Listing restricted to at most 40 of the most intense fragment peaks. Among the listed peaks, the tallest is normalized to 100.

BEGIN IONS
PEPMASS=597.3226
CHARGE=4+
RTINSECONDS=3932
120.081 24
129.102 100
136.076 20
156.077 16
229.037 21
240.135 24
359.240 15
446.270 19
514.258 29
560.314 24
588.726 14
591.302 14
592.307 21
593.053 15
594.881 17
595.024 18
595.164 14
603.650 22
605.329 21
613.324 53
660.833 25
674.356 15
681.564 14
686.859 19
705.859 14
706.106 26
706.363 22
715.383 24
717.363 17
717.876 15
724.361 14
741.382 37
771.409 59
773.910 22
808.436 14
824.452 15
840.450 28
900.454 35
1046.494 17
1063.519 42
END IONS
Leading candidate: KQEQVQVLIEKYEPNNSLAR
Certainty: 0.99
Chemical formula: C104H172N30O34
Mass error: -1.6 ppm
Explained intensity: 55%
Protein's organism: Homo sapiens
Order not shown by the fragments: K1-Q4, E10-K11, L18-R20
Fragment ions:
359.24,y3
446.27,y4
560.31,y5
674.36,y6
771.41,y7
900.45,y8
1063.52,y9
660.83,y11++
717.36,y12++
773.91,y13++
514.26,b4
613.32,b5
741.38,b6
840.45,b7
808.44,b13++
1046.49,y9-NH3
240.14,b2-NH3
120.08,b2-H2O++
724.36,b6-NH3
136.08,imm(Y)

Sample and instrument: The biological source of the sample is Homo sapiens. Experimental condition: material: frontal cortex; clinical group: Alzheimer's disease. Peptides were produced with Lys-N as the protease. Tandem mass spectra were obtained on Orbitrap Eclipse by means of HCD fragmentation.